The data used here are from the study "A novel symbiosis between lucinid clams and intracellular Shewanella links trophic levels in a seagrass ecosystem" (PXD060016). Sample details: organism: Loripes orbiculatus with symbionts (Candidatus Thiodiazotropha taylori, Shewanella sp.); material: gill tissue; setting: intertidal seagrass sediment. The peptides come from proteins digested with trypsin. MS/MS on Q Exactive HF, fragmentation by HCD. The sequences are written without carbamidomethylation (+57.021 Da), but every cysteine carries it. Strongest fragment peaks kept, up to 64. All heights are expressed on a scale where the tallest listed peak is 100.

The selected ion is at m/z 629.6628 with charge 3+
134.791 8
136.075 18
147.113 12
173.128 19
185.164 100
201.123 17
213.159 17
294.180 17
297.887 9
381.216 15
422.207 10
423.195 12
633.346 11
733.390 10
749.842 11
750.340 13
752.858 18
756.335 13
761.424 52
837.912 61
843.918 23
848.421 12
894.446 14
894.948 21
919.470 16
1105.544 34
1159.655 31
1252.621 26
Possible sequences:
  VIGIN(+0.98)HFGESAPAGELFK	high, 95%
Mods: deamidation on N5 | Theoretical neutral mass: 1885.9574 Da | Precursor mass error: +4.8 ppm | Protein match: Transketolase (tkt, A0A9E4N6I2) | Protein positions: 627-644 | Precursor neutral mass: 1885.967 Da
Annotated peaks: y1 = 147.113, y2 = 294.180, y7 = 761.424, y7^2+ = 381.216, y9 = 919.470, y11 = 1105.544, y12 = 1252.621, y14^2+ = 752.858, y16^2+ = 837.912, y17^2+ = 894.446, b2 = 213.159, a2 = 185.164, GIN(+0.98)H internal = 423.195, y17^2+ isotope = 894.948